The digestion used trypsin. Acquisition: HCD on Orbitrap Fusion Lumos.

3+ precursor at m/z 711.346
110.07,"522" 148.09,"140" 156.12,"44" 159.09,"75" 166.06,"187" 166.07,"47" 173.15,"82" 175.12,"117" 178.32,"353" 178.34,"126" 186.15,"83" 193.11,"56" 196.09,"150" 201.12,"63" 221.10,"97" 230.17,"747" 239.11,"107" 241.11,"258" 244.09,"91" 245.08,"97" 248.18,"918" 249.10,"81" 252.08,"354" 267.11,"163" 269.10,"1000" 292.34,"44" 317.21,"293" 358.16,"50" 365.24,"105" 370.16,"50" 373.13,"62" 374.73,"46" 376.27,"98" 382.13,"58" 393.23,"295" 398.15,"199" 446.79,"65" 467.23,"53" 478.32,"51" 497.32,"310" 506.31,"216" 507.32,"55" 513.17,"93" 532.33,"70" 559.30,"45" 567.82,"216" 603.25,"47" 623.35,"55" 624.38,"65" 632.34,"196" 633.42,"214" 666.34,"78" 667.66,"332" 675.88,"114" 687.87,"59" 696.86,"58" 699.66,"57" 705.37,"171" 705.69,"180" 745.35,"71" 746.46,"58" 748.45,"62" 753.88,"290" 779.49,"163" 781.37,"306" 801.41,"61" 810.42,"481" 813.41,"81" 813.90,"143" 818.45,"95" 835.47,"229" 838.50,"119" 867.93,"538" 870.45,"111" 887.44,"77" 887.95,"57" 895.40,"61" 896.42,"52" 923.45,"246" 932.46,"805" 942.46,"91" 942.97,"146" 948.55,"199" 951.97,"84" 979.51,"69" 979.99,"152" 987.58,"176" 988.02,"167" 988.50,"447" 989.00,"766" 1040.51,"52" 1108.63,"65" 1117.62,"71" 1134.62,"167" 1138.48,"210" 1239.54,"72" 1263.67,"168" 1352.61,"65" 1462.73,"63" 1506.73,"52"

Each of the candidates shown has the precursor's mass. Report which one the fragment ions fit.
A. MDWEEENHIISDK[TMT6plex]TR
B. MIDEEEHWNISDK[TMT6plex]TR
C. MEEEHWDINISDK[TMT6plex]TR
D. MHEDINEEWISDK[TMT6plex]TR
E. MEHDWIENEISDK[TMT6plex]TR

It's D: MHEDINEEWISDK[TMT6plex]TR.

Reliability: firm
Ions assigned:
269.10 → b2
932.46 → y13(2+)
230.17 → tag ion
867.93 → y12(2+)
110.07 → H immonium
810.42 → y11(2+)
667.66 → y14(3+)
317.21 → y3(2+)
753.88 → y10(2+)
241.11 → a2
923.45 → y13-H2O(2+)
835.47 → y5
567.82 → y7(2+)
633.42 → y3
398.15 → b3
948.55 → y6
632.34 → y8(2+)
1263.67 → y8
1134.62 → y7
175.12 → y1
818.45 → y5-NH3
513.17 → b4
159.09 → W immonium
1117.62 → y7-NH3
748.45 → y4
373.13 → internal NEE
801.41 → y11-H2O(2+)
382.13 → internal HED
696.86 → y9(2+)
370.16 → a3
358.16 → internal EDI
374.73 → y4(2+)
559.30 → y7-NH3(2+)